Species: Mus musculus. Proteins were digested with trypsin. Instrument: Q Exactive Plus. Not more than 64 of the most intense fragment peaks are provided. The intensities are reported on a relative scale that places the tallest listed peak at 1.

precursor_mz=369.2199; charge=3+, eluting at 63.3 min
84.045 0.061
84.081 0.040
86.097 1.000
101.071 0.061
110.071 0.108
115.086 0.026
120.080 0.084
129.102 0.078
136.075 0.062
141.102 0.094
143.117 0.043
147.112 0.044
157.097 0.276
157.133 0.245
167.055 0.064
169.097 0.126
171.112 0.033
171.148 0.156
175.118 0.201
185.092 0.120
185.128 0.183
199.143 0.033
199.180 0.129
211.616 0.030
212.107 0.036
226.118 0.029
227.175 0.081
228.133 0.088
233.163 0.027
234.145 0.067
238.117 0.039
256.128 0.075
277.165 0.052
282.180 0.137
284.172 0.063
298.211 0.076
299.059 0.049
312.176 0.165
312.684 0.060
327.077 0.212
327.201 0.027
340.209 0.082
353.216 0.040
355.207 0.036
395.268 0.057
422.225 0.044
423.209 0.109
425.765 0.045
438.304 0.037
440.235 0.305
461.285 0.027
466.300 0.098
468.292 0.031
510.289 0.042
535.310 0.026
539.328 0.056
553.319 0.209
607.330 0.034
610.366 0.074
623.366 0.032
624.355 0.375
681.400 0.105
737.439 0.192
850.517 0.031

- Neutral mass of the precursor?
  1104.638 Da; that is (m/z − 1.00728) times 3.

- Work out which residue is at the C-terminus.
  Arginine (R)

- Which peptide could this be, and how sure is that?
  SPALLAIQHR, confident, 99%

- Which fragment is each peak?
  84.045 imm Q-NH3, 86.097 imm L/I, 101.071 imm Q, 110.071 imm H, 141.102 int PA-CO, 157.097 a2, 157.133 int AL-CO, 169.097 int PA, 175.118 y1, 185.092 b2, 185.128 int AL, 199.180 int LL-CO, 212.107 y3-NH3++, 227.175 int LL, 228.133 a3, 238.117 b3-H2O, 256.128 b3, 277.165 y4++, 282.180 int PAL, 298.211 int ALL, 312.176 y2, 312.684 y5++, 340.209 y9+++, 422.225 y3-H2O, 423.209 y3-NH3, 425.765 y7++, 440.235 y3, 461.285 y8++, 466.300 int PALLA, 535.310 y4-H2O, 553.319 y4, 607.330 y5-NH3, 624.355 y5, 737.439 y6, 850.517 y7